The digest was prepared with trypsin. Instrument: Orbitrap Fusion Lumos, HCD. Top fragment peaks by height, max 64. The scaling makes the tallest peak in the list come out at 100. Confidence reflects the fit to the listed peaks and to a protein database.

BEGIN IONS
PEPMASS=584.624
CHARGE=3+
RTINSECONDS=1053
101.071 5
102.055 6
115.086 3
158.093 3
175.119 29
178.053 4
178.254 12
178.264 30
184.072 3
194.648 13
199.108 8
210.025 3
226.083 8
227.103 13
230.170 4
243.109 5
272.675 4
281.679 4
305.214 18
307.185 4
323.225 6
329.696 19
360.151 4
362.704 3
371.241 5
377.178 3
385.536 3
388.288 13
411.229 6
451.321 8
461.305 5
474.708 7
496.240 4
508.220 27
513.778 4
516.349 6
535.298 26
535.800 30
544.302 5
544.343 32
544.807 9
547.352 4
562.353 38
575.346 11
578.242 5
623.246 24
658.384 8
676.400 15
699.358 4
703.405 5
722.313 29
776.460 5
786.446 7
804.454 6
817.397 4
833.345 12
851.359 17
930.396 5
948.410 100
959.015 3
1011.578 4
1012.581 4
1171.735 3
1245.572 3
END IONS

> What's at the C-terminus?
The residue is arginine (R).

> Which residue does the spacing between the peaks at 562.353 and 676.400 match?
For a gap of 114.047, the match is asparagine (N), with residue mass 114.043.

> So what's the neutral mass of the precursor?
Evaluating 3 × (m/z − 1.00728) gives 1750.850 Da.

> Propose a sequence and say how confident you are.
{"EK[TMTpro]NQPEVDMSDR": "confident, 99%"}

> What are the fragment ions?
101.071 imm Q
102.055 a1+
158.093 y1-NH3+
175.119 y1+
199.108 internal PE-CO
227.103 internal PE
243.109 internal NQ
272.675 b2-H2O++
281.679 b2++
305.214 cleaved tag
329.696 b3-H2O++
360.151 y3-NH3+
377.178 y3+
474.708 y8++
508.220 y4+
544.343 b2-H2O+
547.352 internal K[TMTpro]N
562.353 b2+
623.246 y5+
658.384 b3-H2O+
676.400 b3+
722.313 y6+
776.460 a4+
786.446 b4-H2O+
804.454 b4+
833.345 y7-H2O+
851.359 y7+
930.396 y8-H2O+
948.410 y8+

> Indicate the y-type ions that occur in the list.
y1, y3, y4, y5, y6, y7 and y8.

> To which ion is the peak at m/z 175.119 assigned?
Identity of m/z 175.119: y1+ - the last residue (R), charge 1+.

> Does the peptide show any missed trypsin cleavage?
Cleavage was missed after K2, for a total of 1.